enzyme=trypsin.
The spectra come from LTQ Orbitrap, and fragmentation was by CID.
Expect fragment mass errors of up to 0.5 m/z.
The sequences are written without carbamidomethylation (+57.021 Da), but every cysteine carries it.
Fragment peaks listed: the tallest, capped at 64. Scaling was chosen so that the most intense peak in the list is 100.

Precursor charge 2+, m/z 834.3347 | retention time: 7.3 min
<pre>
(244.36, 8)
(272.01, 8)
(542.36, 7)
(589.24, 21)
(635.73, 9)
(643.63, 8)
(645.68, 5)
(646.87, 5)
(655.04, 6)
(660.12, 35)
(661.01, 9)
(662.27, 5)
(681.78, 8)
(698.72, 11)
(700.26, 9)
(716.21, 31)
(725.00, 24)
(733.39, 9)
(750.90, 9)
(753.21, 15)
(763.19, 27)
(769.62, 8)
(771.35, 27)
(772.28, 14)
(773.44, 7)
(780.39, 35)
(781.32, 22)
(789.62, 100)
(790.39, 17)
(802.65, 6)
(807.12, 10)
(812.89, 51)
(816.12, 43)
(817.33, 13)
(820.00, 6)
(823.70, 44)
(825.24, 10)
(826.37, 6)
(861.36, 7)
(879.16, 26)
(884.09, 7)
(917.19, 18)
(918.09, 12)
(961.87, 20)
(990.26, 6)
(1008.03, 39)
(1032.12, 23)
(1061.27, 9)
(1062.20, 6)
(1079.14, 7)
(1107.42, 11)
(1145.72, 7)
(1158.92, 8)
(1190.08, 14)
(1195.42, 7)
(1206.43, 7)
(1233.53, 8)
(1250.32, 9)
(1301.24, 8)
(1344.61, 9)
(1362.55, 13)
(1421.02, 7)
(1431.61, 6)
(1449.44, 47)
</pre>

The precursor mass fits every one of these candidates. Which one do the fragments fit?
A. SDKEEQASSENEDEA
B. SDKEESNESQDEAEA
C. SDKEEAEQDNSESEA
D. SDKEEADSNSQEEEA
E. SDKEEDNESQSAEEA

The peptide is SDKEEAEQDNSESEA (C).

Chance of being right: 99%
Marked peaks:
- 750.90: y7
- 879.16: y8
- 1008.03: y9
- 1079.14: y10
- 733.39: y13²⁺
- 589.24: b5
- 660.12: b6
- 917.19: b8
- 1032.12: b9
- 1233.53: b11
- 1362.55: b12
- 681.78: b12²⁺
- 1449.44: b13
- 789.62: b14²⁺
- 861.36: y8-H2O
- 990.26: y9-H2O
- 1061.27: y10-H2O
- 825.24: precursor-H2O²⁺
- 661.01: b6 iso1
- 918.09: b8 iso1